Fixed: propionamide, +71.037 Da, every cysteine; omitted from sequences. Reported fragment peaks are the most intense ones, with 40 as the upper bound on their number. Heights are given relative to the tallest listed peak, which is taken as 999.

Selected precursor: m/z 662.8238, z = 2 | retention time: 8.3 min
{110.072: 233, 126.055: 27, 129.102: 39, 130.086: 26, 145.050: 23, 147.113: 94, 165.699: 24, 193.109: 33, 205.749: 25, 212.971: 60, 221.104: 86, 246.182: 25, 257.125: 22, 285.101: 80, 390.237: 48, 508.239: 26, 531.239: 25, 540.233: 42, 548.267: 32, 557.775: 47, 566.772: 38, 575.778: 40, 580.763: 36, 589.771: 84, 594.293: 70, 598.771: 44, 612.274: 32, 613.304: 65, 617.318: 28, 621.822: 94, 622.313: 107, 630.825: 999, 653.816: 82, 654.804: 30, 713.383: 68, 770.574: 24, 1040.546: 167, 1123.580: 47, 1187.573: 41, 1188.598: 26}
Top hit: HM[Oxidation]GNRPPEGSVK
How sure: 0.99
Could also be: none close
PTMs: oxidation on M2
Formula: C54H89N19O18S
Intensity explained: 75%
Backbone bonds with an ion: 6 of 11
Precursor neutral mass: 1323.633 Da
Ion assignments: 147.113 (y1 +K), 246.182 (y2 +V), 390.237 (y4 +GS), 713.383 (y7 +PPE), 1040.546 (y10 +GNR), 1187.573 (y11 +M[Oxidation]), 594.293 (y11++), 285.101 (b2 +HM[Oxidation]), 612.274 (b5 +GNR), 540.233 (b10++), 589.771 (b11++ +V), 129.102 (y1-H2O), 130.086 (y1-NH3), 1123.580 (y11-CH4SO), 221.104 (b2-CH4SO), 548.267 (b5-CH4SO), 531.239 (b10-H2O++), 580.763 (b11-H2O++), 630.825 (precursor-CH4SO++), 653.816 (precursor-H2O++), 110.072 (imm(H))

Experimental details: The specimen is from Bos taurus. Sample conditions: strain: German Holstein; material: kidney cortex and medulla; medium: total mixed ration, 15% crude protein. Protease: trypsin. Which instrument? Q Exactive HF.